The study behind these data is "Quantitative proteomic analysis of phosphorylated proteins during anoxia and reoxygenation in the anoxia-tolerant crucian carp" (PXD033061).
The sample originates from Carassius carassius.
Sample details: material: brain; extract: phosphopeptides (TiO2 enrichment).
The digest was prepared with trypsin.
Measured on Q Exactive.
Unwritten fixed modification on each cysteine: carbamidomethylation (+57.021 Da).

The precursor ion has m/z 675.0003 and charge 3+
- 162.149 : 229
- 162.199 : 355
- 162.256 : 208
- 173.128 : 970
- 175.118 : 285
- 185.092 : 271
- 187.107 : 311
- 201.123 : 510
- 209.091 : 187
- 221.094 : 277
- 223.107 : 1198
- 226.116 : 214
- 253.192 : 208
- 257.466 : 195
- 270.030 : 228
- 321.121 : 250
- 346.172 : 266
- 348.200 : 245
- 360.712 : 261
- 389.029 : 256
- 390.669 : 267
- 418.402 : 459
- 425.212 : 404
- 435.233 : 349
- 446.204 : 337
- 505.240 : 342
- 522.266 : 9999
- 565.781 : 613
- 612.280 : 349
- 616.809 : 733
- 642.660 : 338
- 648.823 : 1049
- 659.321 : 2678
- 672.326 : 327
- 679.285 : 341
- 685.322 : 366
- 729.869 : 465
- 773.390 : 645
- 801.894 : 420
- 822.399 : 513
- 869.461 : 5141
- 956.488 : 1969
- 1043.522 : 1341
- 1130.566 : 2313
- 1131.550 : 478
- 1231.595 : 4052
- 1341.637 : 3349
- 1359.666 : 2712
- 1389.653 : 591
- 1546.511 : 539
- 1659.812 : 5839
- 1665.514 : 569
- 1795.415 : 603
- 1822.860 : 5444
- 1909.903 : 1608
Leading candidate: LSYGGSVQTSSSPIHPSYR (confidence 99%)
Modified residues: none | Elemental formula: C88H135N25O30 | Theoretical neutral mass: 2021.9807 Da | Measured neutral mass: 2021.979 Da | Order not shown by the fragments: P13-I14, S17-Y18
Peak labels:
a(2): 173.128
y(1): 175.118
internal-SP: 185.092
internal-SV: 187.107
b(2): 201.123
b(3)-H2O: 346.172
internal-PIH: 348.200
y(3): 425.212
y(7)^2: 435.233
y(4)-NH3: 505.240
y(4): 522.266
y(10)^2: 565.781
y(5): 659.321
y(13)^2: 729.869
y(14)^2: 773.390
y(15)^2: 801.894
y(7): 869.461
y(8): 956.488
y(9): 1043.522
y(10): 1130.566
y(11): 1231.595
y(12)-H2O: 1341.637
y(12): 1359.666
y(16): 1659.812
y(17): 1822.860
y(18): 1909.903